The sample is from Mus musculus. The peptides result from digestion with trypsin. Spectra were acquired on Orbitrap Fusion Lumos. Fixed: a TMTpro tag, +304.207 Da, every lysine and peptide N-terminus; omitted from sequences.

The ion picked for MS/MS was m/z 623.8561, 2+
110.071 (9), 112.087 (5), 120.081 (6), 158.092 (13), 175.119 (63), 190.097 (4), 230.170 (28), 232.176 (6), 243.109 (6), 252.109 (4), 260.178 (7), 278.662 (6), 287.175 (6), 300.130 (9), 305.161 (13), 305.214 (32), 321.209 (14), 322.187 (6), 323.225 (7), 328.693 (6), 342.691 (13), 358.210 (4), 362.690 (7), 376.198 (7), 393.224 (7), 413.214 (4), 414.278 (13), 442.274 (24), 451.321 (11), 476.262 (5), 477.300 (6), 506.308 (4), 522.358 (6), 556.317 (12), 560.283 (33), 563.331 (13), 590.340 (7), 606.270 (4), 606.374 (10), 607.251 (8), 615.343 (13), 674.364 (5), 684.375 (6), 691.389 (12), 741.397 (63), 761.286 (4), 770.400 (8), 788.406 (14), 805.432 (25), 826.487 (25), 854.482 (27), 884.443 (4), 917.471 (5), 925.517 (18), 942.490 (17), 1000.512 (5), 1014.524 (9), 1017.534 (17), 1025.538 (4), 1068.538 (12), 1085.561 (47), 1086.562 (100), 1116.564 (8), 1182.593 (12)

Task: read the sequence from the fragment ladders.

With a charge of 2+, the precursor at m/z 623.8561 amounts to 1245.698 Da as a neutral molecule.

y series, C-terminal end first, starting from the mass of water plus a proton (19.018):
y1 175.119: +156.101 = R
y2 322.187: +147.068 = F
y3 393.224: +71.037 = A
y4 506.308: +113.084 = L/I
y5 563.331: +57.023 = G
y6 691.389: +128.058 = Q
y7 805.432: +114.043 = N
The last y ion falls 441.27 short of MH+, which corresponds to H with the terminal +304.21

For the b series, read from the N-terminus and start from a proton (1.007):
b1 442.274: +441.267 = H with the terminal +304.21
b2 556.317: +114.043 = N
b3 684.375: +128.058 = Q
b4 741.397: +57.022 = G
b5 854.482: +113.085 = L/I
b6 925.517: +71.035 = A
From the last b ion up to MH+ less water: 303.18 = tentatively F + R, order unknown

HNQGLAFR matches; calculated mass 1245.690 Da. The steps do not tell L from I, so the letters chosen there are not shown by the ladders.

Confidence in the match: high
Peaks accounted for: 175.12 [y1]; 322.19 [y2]; 393.22 [y3]; 506.31 [y4]; 563.33 [y5]; 691.39 [y6]; 805.43 [y7]; 442.27 [b1]; 556.32 [b2]; 684.38 [b3]; 741.40 [b4]; 854.48 [b5]; 925.52 [b6]; 158.09 [y1-NH3]; 305.16 [y2-NH3]; 376.20 [y3-NH3]; 674.36 [y6-NH3]; 788.41 [y7-NH3]; 362.69 [b4-NH3++]; 414.28 [a1]; 826.49 [a5]; 615.34 [parent-NH3++]; 243.11 [internal-NQ]; 300.13 [internal-NQG]; 413.21 [internal-NQGL]; 110.07 [immonium H]; 112.09 [immonium R-NH3]; 120.08 [immonium F]; 305.21 [tag ion]